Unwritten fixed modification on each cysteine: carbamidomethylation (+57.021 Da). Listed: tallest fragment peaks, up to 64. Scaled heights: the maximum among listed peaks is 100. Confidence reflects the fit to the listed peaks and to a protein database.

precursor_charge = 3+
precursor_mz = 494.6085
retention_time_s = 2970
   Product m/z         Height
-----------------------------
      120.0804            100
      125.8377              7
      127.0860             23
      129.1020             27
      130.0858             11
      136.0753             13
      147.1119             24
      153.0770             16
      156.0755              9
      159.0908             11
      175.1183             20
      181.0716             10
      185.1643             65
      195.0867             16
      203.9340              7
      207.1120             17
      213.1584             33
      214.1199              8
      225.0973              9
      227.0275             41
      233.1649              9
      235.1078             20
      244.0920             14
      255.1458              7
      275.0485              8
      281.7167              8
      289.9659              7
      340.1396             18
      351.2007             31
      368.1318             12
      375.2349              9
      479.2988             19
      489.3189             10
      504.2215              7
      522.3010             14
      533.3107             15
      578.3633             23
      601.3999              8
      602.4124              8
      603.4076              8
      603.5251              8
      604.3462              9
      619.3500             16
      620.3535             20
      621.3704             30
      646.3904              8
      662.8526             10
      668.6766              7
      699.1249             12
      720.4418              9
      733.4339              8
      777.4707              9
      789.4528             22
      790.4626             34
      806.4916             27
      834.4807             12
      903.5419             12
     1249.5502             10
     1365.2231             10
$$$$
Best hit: VLFSSNGGVVK[Carbamyl]GFK 0.90
Mods: carbamylation on K11; Molecular formula: C68H108N18O19; Theoretical neutral mass: 1480.8038 Da; Mass error: -0.1 ppm; Intensity explained: 37%; Protein: Polypyrimidine tract-binding protein 1 (PTBP1, P26599); Taxon: Homo sapiens; Observed mass: 1480.804 Da; Order not shown by the fragments: V1-L2, F3-N6, G12-F13
Fragment ions:
147.1119  y1
351.2007  y3
522.3010  y4
621.3704  y5
720.4418  y6
834.4807  y8
213.1584  b2
129.1020  y1-H2O
130.0858  y1-NH3
604.3462  y5-NH3
185.1643  a2
214.1199  internal-GGV
120.0804  imm(F)

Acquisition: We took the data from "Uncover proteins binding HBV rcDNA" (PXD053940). The sample under study is from Homo sapiens. Recorded for this sample: strain: HepG2-NTCP-K7; material: cell extract; time: 5 min; extract: streptavidin bead pull-down, urea elution. The proteins underwent trypsin digestion. The fragmentation method was HCD, and the measurements were made on Orbitrap Exploris 480.